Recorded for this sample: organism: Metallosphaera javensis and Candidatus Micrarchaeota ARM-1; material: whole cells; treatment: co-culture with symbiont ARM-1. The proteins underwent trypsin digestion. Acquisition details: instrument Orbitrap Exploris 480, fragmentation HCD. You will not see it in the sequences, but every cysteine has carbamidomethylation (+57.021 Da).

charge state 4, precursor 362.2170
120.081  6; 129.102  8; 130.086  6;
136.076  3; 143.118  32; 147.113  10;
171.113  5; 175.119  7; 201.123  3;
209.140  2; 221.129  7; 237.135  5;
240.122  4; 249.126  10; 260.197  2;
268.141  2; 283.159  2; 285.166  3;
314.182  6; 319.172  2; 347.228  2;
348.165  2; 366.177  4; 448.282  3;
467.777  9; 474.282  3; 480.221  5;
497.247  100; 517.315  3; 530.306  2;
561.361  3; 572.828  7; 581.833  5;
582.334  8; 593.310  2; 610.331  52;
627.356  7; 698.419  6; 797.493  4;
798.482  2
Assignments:
147.113  y1 +K
260.197  y2 +L
347.228  y3 +S
448.282  y4 +T
561.361  y5 +L
698.419  y6 +H
797.493  y7 +V
467.777  y8++ +H
517.315  y9++ +V
581.833  y10++ +E
171.113  b2 +IG
129.102  y1-H2O
130.086  y1-NH3
572.828  y10-H2O++
143.118  a2
348.165  internal EVH-H2O
366.177  internal EVH
Rank 1: IGLEVHVHLTSLK
Match confidence: secure
PTMs: none | Precursor error: -0.9 ppm | Backbone bonds with an ion: 11 of 12 | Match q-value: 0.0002 | Order not shown by the fragments: I1-G2